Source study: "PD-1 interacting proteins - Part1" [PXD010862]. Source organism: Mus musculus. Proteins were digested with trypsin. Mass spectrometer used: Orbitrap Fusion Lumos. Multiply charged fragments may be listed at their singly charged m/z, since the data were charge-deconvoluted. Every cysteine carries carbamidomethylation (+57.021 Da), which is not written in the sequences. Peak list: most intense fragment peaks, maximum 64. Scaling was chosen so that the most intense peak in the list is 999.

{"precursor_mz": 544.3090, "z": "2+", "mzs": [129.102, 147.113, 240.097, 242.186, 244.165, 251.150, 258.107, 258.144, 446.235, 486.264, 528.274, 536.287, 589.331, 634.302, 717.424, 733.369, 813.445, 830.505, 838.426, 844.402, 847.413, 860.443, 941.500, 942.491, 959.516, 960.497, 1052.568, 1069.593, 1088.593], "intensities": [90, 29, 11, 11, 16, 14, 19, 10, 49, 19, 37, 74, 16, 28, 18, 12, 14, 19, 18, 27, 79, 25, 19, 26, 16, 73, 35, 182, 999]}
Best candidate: EQIKTLNNK
How sure: high
Modifications: none
Calculated mass: 1086.6033 Da
Bonds covered: 4 of 8
Stretches of unproven order: E1-Q2, T5-N8
What each peak is:
y1	147.113
y5	589.331
y6	717.424
y7	830.505
b2	258.107
b8	941.500
y1-H2O	129.102
b2-H2O	240.097